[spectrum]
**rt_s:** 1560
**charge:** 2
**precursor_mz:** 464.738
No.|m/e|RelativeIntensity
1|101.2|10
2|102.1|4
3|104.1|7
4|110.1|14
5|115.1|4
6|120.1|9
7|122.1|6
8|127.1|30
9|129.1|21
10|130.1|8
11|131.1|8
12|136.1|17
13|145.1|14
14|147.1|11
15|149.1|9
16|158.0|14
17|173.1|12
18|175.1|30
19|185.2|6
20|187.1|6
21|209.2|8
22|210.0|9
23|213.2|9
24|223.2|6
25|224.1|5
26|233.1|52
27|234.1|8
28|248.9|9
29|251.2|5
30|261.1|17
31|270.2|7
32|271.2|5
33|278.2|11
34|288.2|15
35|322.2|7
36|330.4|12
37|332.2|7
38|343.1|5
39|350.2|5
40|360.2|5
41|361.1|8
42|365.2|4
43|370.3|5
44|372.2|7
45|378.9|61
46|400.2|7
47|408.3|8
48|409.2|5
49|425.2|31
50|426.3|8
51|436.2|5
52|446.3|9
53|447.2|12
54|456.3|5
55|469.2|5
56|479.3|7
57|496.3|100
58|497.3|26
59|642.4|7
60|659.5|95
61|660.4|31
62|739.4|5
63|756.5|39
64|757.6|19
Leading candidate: GDPYAHLR 0.99
Molecular formula: C41H61N13O12 | Explained intensity: 60% | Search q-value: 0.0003 | Source protein: Uncharacterized protein (Tb06.3A7.1244, Q585A6) | Protein's organism: Trypanosoma brucei | Observed mass: 927.461 Da | Order not fixed by the main ion series: G1-D2
Peak identities:
110.1 immonium H
136.1 immonium Y
145.1 a2
158.0 y1-NH3
173.1 b2
175.1 y1
248.9 y4++
288.2 y2
330.4 y5++
378.9 y6++
408.3 y3-NH3
425.2 y3
426.3 y3 iso1
479.3 y4-NH3
496.3 y4
497.3 y4 iso1
642.4 y5-NH3
659.5 y5
660.4 y5 iso1
739.4 y6-NH3
756.5 y6
757.6 y6 iso1

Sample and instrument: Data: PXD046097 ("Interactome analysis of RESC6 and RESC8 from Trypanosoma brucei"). Origin (species): Trypanosoma brucei. Experimental condition: strain: procyclic form 29-13; material: mitochondrial extract; extract: streptavidin pulldown of biotinylated proteins; genotype: RESC8-TurboID, RESC14 RNAi. Proteolytic enzyme: trypsin. Instrument used: Orbitrap Fusion Lumos. Fragmentation used: HCD. Fragments were measured at unit resolution, so match them within 0.5 m/z.